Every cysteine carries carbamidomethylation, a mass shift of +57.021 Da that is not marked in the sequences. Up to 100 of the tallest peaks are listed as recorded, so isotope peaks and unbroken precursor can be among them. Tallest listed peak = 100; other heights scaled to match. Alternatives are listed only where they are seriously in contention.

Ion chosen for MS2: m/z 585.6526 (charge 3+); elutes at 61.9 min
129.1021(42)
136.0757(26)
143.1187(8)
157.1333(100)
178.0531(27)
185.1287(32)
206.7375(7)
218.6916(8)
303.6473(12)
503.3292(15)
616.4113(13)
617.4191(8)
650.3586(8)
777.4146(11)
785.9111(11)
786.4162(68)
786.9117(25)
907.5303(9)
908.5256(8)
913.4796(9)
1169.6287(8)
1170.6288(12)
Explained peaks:
503.3292 y4
616.4113 y5
907.5303 y7
1169.6287 y9
785.9111 y13^2+
185.1287 b2
129.1021 y1-H2O
157.1333 a2
136.0757 imm. Y
617.4191 y5 isotope
908.5256 y7 isotope
1170.6288 y9 isotope
Putative peptide: ALSADKFDQYLSLRK - 0.90
Formula: C79H127N21O24
Intensity explained: 61%
Backbone bonds with an ion: 5 of 14
From protein: cytochrome-c oxidase (RAM_11170, A0A9R0U7J3)
Position in protein: 254-268
Precursor neutral mass: 1753.936 Da

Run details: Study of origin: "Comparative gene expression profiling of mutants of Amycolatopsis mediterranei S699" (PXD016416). The material is from Amycolatopsis mediterranei S699. Sample details: material: cells. enzyme=trypsin. The experiment used Q Exactive as its mass spectrometer.